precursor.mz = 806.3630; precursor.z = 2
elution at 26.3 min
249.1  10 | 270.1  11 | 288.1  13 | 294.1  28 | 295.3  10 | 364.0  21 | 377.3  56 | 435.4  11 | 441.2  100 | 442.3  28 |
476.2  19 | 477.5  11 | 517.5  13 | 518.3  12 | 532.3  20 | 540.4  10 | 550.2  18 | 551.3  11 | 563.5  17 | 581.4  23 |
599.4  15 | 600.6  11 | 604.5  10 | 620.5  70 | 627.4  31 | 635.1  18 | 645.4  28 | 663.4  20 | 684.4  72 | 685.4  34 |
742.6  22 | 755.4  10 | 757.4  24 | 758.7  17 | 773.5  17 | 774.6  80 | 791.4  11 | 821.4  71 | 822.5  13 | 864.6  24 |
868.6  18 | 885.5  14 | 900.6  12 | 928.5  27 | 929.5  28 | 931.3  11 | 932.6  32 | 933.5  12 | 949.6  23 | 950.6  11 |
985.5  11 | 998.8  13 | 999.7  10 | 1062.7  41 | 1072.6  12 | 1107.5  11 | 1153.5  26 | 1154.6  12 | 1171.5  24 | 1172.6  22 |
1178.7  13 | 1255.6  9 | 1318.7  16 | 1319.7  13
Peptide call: GETM(+15.99)DLQHGSVFM(+15.99)K
Match confidence: confident, 99%
Modifications: oxidation on M4 and oxidation on M13
Chemical formula: C67H106N18O24S2
Theoretical neutral mass: 1610.7069 Da
Precursor error: +2.8 ppm
Matched intensity: 53%
Bonds covered: 10 of 13
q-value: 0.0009
Organism: Mus musculus
Neutral mass: 1610.711 Da
Residues the ladder does not order: G1-T3, M13-K14
Annotation: 294.1: y2 | 441.2: y3 | 540.4: y4 | 627.4: y5 | 684.4: y6 | 821.4: y7 | 949.6: y8 | 1062.7: y9 | 288.1: b3 | 435.4: b4 | 550.2: b5 | 663.4: b6 | 791.4: b7 | 928.5: b8 | 985.5: b9 | 1072.6: b10 | 1171.5: b11 | 1318.7: b12 | 270.1: b3-18 | 532.3: b5-18 | 645.4: b6-18 | 773.5: b7-18 | 1153.5: b11-18 | 442.3: y3 13C | 685.4: y6 13C | 822.5: y7 13C | 950.6: y8 13C | 1154.6: b11-18 13C | 1172.6: b11 13C | 1319.7: b12 13C

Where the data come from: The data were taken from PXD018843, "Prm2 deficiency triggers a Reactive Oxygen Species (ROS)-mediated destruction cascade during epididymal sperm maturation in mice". Sample source (organism): Mus musculus. Protease: trypsin. Instrument and fragmentation method: LTQ Orbitrap Elite, CID. The fragment scans are low resolution (about ±0.5 m/z).